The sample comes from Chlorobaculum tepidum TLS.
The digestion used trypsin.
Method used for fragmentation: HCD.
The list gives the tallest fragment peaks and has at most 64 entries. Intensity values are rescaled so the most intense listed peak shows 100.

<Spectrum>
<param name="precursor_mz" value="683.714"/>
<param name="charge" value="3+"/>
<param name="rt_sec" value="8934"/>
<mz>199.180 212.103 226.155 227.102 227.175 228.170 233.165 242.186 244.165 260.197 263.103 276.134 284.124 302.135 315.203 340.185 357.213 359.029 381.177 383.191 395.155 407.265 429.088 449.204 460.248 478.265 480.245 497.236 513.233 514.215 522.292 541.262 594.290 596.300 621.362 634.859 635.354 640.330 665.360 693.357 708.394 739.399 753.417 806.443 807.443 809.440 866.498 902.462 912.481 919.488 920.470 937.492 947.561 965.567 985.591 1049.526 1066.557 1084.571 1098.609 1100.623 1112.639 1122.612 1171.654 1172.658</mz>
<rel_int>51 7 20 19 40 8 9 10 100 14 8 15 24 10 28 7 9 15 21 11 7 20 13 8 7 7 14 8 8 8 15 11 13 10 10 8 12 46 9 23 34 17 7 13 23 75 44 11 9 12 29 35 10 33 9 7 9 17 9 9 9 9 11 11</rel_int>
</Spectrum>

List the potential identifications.
ILVKEGPEVFQTSVDFIK
Est. probability: 99%

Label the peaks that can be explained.
y7: 809.440
a2: 199.180
b8: 866.498
b2: 227.175
y8: 937.492
y6: 708.394
b9: 965.567
y8-NH3: 920.470
int(EGP): 284.124
y3: 407.265
int(PE): 227.102
y9: 1084.571
int(FQ): 276.134
y4: 522.292
y2: 260.197
y8-H2O: 919.488
int(GPEV): 383.191
int(SVD): 302.135
b9-H2O: 947.561
y5: 621.362
y2-H2O: 242.186
b10: 1112.639
int(VKE): 357.213
y9-H2O: 1066.557
int(VK): 228.170
int(SVDF): 449.204
int(DF): 263.103
y8-H2O 2+: 460.248

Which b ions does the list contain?
b2, b8, b9 and b10.